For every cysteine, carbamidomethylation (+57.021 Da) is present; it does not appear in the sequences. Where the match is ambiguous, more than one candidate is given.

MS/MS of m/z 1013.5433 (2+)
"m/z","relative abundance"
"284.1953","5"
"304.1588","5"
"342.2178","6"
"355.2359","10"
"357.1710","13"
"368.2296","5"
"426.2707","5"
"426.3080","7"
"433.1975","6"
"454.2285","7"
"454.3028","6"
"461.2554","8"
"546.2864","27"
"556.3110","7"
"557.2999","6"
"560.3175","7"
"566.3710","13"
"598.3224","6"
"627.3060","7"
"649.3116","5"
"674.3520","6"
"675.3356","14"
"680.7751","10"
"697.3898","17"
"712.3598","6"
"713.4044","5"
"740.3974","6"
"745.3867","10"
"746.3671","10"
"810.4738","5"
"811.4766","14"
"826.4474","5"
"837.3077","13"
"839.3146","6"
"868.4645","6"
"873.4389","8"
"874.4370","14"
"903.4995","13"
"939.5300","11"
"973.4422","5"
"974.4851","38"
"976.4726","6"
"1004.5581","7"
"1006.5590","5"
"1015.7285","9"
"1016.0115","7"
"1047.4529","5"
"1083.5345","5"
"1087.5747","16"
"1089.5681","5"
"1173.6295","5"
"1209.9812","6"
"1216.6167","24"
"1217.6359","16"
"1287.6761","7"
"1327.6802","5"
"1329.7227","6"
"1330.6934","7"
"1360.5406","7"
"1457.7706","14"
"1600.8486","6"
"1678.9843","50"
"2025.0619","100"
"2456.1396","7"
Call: IIGAVDQIQ(+0.98)LTQAQLEER, 0.99
Modified residues: deamidation on Q9 | Chemical formula: C87H148N24O31 | Share of listed intensity explained: 32% | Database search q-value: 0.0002 | Neutral mass: 2025.072 Da
Assigned peaks:
304.1588 → y2+
433.1975 → y3+
546.2864 → y4+
674.3520 → y5+
745.3867 → y6+
873.4389 → y7+
974.4851 → y8+
1087.5747 → y9+
1216.6167 → y10+
1329.7227 → y11+
1457.7706 → y12+
284.1953 → b3+
355.2359 → b4+
454.3028 → b5+
697.3898 → b7+
810.4738 → b8+
939.5300 → b9+
426.3080 → a5+
1004.5581 → prec-H2O++

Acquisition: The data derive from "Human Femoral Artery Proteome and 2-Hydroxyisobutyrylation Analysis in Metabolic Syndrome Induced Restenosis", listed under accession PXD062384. Sample species: Homo sapiens. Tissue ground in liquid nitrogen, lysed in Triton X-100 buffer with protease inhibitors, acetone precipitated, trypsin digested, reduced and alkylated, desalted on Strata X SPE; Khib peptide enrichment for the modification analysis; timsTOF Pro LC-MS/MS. The proteins had been digested by trypsin. Source instrument: timsTOF Pro. The software merged each recognised isotope cluster into one peak at charge 1.